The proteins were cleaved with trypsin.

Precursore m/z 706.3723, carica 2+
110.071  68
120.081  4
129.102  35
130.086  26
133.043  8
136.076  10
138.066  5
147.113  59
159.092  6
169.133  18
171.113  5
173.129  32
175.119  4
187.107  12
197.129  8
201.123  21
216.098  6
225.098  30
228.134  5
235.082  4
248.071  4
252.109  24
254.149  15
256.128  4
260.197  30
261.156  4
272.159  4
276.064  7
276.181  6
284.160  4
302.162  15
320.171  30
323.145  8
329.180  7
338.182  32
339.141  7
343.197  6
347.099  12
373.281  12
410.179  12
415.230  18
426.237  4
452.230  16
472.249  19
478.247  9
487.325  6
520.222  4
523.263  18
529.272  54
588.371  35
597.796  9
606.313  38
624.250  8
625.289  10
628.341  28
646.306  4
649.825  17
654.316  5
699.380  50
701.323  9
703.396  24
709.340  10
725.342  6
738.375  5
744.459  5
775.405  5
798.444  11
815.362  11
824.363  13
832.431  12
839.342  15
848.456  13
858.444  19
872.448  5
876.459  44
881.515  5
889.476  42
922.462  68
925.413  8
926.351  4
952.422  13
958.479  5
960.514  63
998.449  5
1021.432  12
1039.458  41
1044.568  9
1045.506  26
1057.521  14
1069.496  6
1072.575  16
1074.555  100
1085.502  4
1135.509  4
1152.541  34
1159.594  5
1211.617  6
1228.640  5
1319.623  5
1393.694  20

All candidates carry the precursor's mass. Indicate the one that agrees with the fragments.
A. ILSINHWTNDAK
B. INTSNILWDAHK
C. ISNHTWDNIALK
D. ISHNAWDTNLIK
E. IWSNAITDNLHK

Best fit: D
Ion types: b and y; matched: 3 for A, 5 for B, 9 for C, 20 for D and 2 for E.

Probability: 0.99
Assigned peaks: 147.113 -> y1; 260.197 -> y2; 373.281 -> y3; 487.325 -> y4; 588.371 -> y5; 703.396 -> y6; 889.476 -> y7; 960.514 -> y8; 1074.555 -> y9; 1211.617 -> y10; 606.313 -> y10^2; 649.825 -> y11^2; 201.123 -> b2; 338.182 -> b3; 523.263 -> b5; 709.340 -> b6; 824.363 -> b7; 925.413 -> b8; 1039.458 -> b9; 1152.541 -> b10; 129.102 -> y1-H2O; 130.086 -> y1-NH3; 343.197 -> y6-H2O^2; 872.448 -> y7-NH3; 472.249 -> y8-NH3^2; 1057.521 -> y9-NH3; 529.272 -> y9-NH3^2; 597.796 -> y10-NH3^2; 320.171 -> b3-H2O; 1135.509 -> b10-NH3; 173.129 -> a2; 216.098 -> internal TN; 225.098 -> internal SH; 228.134 -> internal NL; 252.109 -> internal HN; 323.145 -> internal HNA; 329.180 -> internal TNL; 339.141 -> internal SHN; 410.179 -> internal SHNA; 110.071 -> imm H; 159.092 -> imm W
Probably mixed in: TVYRGPTTPVSC(+57.02)VAVGGPGNK, 3+, precursor 706.37. Ions: 261.156 -> y2; 415.230 -> y4; 628.341 -> y7; 699.380 -> y8; 775.405 -> b7; 798.444 -> y9; 876.459 -> b8; 958.479 -> y10; 1045.506 -> y11; 1072.575 -> b10